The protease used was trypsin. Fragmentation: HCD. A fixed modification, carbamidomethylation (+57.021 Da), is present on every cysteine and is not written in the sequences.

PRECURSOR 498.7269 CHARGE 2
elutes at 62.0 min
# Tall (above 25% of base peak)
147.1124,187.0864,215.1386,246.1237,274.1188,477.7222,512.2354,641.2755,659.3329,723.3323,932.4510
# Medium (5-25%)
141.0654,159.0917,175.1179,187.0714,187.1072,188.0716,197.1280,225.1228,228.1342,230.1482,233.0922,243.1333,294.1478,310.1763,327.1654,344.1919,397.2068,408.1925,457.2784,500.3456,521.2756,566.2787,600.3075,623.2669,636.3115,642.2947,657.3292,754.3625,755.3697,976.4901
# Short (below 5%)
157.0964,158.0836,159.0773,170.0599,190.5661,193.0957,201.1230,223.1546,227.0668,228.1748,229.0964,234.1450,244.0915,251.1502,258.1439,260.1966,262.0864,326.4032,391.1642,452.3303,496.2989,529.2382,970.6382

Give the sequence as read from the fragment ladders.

Charge 2+ and m/z 498.7269 put the neutral mass of the precursor at 995.439 Da.

y ions in order from the C-terminus, measured from water plus a proton (19.018):
y1 147.1124: +128.0946 = K
y2 294.1478: +147.0354 = M(+15.99)
y3 408.1925: +114.0447 = N
y4 521.2756: +113.0831 = L/I
y5 636.3115: +115.0359 = D
y6 723.3323: +87.0208 = S
Mass difference, last y ion to MH+: 273.11 = a gap, perhaps C(+57.02) + L/I, or S + W

These steps get as far as (273.11 Da)SDLNM(+15.99)K, leaving the gaps open. Each L may be isoleucine.

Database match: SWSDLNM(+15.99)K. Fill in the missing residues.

The gap of 273.11 is SW, calculated 273.111.
Peptide mass: 995.438 Da (calculated).

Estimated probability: 99%
Matched peaks:
147.11 → y(1)
159.09 → imm W
230.15 → y(2)-CH4SO
246.12 → a(2)
274.12 → b(2)
294.15 → y(2)
344.19 → y(3)-CH4SO
391.16 → y(3)-NH3
408.19 → y(3)
457.28 → y(4)-CH4SO
521.28 → y(4)
636.31 → y(5)
659.33 → y(6)-CH4SO
723.33 → y(6)